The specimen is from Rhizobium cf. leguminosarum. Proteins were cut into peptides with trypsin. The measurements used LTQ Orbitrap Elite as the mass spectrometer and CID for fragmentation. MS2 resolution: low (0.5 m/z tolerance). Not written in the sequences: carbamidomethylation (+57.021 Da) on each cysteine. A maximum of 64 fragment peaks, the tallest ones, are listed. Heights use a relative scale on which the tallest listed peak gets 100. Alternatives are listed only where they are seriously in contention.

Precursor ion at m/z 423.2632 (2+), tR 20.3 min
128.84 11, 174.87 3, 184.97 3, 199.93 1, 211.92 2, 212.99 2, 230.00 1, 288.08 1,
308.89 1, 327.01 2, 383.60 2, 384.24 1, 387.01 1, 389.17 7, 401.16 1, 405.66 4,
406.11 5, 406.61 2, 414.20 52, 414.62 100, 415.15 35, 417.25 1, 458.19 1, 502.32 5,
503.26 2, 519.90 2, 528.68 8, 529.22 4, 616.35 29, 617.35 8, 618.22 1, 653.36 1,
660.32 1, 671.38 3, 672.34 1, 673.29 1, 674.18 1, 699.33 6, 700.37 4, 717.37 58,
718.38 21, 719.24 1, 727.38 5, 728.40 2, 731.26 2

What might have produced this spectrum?
KTNITLR (0.99)

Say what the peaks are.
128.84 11 [?], 174.87 3 [?], 184.97 3 [?], 199.93 1 [?], 211.92 2 [?], 212.99 2 [?], 230.00 1 [?], 288.08 1 [?],
308.89 1 [?], 327.01 2 [?], 383.60 2 [?], 384.24 1 [?], 387.01 1 [?], 389.17 7 [y3], 401.16 1 [?], 405.66 4 [?],
406.11 5 [?], 406.61 2 [?], 414.20 52 [?], 414.62 100 [precursor-H2O++], 415.15 35 [?], 417.25 1 [?], 458.19 1 [?], 502.32 5 [y4],
503.26 2 [y4 isotope], 519.90 2 [?], 528.68 8 [?], 529.22 4 [?], 616.35 29 [y5], 617.35 8 [y5 isotope], 618.22 1 [?], 653.36 1 [?],
660.32 1 [?], 671.38 3 [b6], 672.34 1 [b6 isotope], 673.29 1 [?], 674.18 1 [?], 699.33 6 [y6-H2O], 700.37 4 [?], 717.37 58 [y6],
718.38 21 [y6 isotope], 719.24 1 [?], 727.38 5 [?], 728.40 2 [?], 731.26 2 [?]

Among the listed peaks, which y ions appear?
y3, y4, y5 and y6.